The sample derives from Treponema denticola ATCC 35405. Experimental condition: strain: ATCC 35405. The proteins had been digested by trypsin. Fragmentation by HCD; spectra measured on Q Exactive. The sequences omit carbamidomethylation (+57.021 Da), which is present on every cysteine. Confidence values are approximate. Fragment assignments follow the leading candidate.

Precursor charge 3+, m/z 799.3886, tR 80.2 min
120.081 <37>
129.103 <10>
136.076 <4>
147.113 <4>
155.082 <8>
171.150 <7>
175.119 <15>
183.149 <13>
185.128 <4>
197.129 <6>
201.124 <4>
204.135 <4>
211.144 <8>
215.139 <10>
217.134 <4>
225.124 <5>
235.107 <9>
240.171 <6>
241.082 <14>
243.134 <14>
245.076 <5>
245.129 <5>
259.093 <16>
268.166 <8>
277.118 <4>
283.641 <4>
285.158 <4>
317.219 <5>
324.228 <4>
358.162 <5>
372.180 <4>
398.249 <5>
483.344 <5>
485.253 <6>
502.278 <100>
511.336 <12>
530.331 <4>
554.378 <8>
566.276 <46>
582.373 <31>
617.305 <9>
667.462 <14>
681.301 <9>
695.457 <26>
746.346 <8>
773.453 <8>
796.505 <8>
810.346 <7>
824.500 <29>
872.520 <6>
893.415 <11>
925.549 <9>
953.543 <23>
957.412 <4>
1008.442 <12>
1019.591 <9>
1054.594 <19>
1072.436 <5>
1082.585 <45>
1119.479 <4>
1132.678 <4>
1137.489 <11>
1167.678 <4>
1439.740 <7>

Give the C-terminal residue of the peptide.
Arginine (R).

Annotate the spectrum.
120.08,F immonium
175.12,y(1)
185.13,int LA
215.14,int LE-CO
217.13,int PF-CO
225.12,int LE-H2O
241.08,int EE-H2O
243.13,int LE
245.08,int ED
245.13,int PF
259.09,int EE
277.12,int FE
283.64,y(4)(2+)
358.16,int IED
372.18,int LEE
398.25,b(4)
483.34,a(5)
502.28,y(4)-CH4SO
511.34,b(5)
554.38,a(6)
566.28,y(4)
582.37,b(6)
617.31,y(5)-CH4SO
667.46,a(7)
681.30,y(5)
695.46,b(7)
746.35,y(6)-CH4SO
796.51,a(8)
810.35,y(6)
824.50,b(8)
893.42,y(7)-CH4SO
925.55,a(9)
953.54,b(9)
957.41,y(7)
1008.44,y(8)-CH4SO
1054.59,a(10)
1072.44,y(8)
1082.59,b(10)
1137.49,y(9)-CH4SO
1439.74,b(13)

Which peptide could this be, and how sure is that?
1. RAGLLALEEEIEDFEDPFM[+15.9949]R (confident)

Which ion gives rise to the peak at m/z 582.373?
m/z 582.373 is due to b(6), that is, the first 6 residues (RAGLLA), charge 1+.

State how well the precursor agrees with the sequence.
Theoretical m/z = 799.3861, thus error = +3.1 ppm.